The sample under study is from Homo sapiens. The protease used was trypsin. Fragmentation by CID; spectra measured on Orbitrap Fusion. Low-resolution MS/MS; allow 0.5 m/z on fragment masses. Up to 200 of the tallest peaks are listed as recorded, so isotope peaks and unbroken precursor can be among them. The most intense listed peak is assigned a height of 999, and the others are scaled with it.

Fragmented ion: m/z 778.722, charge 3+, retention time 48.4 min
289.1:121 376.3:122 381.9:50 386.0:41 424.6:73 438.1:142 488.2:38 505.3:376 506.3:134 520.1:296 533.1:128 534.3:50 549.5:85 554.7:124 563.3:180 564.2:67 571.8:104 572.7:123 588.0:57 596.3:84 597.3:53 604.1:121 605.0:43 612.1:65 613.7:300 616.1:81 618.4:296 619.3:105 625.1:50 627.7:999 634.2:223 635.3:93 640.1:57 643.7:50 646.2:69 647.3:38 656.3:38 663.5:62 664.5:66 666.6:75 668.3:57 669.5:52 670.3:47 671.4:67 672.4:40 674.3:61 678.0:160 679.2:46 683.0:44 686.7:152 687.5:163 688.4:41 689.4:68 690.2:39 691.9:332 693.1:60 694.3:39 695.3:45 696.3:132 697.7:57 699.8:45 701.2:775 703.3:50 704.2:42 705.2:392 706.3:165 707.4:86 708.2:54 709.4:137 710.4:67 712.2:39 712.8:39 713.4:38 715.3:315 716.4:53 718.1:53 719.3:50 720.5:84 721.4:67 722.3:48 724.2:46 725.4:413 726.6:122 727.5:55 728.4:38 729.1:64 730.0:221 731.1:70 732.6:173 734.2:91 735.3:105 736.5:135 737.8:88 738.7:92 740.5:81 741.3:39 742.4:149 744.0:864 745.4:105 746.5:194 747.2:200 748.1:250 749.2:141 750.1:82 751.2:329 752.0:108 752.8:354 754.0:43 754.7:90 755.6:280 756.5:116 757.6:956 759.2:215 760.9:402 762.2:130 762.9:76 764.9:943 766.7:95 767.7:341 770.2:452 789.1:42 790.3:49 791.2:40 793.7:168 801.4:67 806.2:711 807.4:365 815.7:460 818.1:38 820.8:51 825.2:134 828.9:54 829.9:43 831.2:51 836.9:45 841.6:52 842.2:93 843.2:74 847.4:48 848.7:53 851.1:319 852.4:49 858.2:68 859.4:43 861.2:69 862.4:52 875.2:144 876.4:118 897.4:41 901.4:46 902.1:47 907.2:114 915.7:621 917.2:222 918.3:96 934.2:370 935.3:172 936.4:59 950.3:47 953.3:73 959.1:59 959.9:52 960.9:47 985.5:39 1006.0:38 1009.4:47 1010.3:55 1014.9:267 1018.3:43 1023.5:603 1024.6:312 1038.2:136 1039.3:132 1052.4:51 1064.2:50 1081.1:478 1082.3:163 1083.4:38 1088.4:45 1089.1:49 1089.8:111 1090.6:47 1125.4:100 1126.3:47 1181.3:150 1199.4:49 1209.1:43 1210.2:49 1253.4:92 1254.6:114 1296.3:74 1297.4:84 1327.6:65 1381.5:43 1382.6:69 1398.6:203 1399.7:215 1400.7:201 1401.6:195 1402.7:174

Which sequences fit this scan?
[TMT6plex]-RSTSTLYSQFQTAESENR
Est. probability: 99%

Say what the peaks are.
289.1 (y2), 505.3 (y4), 634.2 (y5), 705.2 (y6), 806.2 (y7), 934.2 (y8), 762.2 (b5), 875.2 (b6), 438.1 (b6²⁺), 1125.4 (b8), 563.3 (b8²⁺), 627.7 (b9²⁺), 701.2 (b10²⁺), 764.9 (b11²⁺), 815.7 (b12²⁺), 851.1 (b13²⁺), 915.7 (b14²⁺), 1023.5 (b16²⁺), 616.1 (y5-H2O), 691.9 (b10-H2O²⁺), 506.3 (y4+i), 635.3 (y5+i), 706.3 (y6+i), 807.4 (y7+i), 935.3 (y8+i), 1126.3 (b8+i)